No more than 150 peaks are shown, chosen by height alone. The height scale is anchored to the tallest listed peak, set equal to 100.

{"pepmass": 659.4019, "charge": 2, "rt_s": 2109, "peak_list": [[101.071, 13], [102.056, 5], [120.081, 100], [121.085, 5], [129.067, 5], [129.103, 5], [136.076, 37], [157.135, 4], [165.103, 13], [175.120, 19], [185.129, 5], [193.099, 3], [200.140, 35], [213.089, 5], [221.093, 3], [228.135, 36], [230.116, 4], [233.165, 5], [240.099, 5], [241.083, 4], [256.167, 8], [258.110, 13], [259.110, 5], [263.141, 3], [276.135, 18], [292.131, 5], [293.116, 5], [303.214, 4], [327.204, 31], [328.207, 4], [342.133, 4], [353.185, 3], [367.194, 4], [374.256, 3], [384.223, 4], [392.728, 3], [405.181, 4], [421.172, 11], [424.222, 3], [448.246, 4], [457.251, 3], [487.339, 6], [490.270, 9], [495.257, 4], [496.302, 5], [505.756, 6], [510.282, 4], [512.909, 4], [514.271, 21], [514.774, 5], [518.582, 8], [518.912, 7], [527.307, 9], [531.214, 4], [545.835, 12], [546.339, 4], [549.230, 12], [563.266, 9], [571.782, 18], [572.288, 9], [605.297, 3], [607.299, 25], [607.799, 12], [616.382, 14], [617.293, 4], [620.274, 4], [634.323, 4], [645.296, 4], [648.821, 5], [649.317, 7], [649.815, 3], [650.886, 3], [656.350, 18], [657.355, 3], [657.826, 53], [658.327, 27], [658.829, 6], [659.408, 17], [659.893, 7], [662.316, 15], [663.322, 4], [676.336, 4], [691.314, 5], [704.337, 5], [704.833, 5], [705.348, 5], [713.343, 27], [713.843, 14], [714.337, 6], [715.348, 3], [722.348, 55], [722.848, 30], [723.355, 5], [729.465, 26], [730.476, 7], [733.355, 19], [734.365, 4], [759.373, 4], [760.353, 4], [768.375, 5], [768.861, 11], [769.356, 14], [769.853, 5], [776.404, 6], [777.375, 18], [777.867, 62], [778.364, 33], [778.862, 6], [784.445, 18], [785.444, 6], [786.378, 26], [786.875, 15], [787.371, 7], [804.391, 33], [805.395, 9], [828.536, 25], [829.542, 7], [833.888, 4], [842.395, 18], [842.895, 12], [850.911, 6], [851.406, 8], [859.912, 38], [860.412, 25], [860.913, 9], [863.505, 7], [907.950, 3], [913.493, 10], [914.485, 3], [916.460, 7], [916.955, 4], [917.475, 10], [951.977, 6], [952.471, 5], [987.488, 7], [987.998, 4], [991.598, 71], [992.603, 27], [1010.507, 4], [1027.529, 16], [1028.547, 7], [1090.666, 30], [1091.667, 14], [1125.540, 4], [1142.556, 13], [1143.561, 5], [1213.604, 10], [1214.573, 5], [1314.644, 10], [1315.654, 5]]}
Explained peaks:
- y2 +RK, 303.214
- y4 +AI, 487.339
- y5 +E, 616.382
- y6 +L, 729.465
- y7 +V, 828.536
- y8 +Y, 991.598
- y8(2+), 496.302
- y9 +V, 1090.666
- y9(2+), 545.835
- b2 +NL, 228.135
- b3 +V, 327.204
- b4 +Y, 490.270
- y1-H2O, 129.103
- a2, 200.140
- parent-NH3(2+), 650.886
- imm(E), 102.056
- imm(Y), 136.076
- b3+i, 328.207
- y9(2+)+i, 546.339
- y7+i, 829.542
- y8+i, 992.603
- y9+i, 1091.667
Leading candidate: NLVYVLEAIRK (0.99)
Elemental formula: C61H104N16O16
Theoretical neutral mass: 1316.7816 Da
Intensity explained: 23%
Order not shown by the fragments: N1-L2, A8-I9, R10-K11

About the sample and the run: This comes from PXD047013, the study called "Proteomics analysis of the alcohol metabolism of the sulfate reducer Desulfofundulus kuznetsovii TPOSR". Sample source (organism): Desulfofundulus sp. TPOSR. Sample details: strain: TPOSR (DSM 110707); genome: GCF_011393055.1; material: cells; treatment: lactate (20 mM) as electron donor; time: mid-exponential phase. The protease used was trypsin. Instrument = Orbitrap Exploris 480; fragmentation = HCD.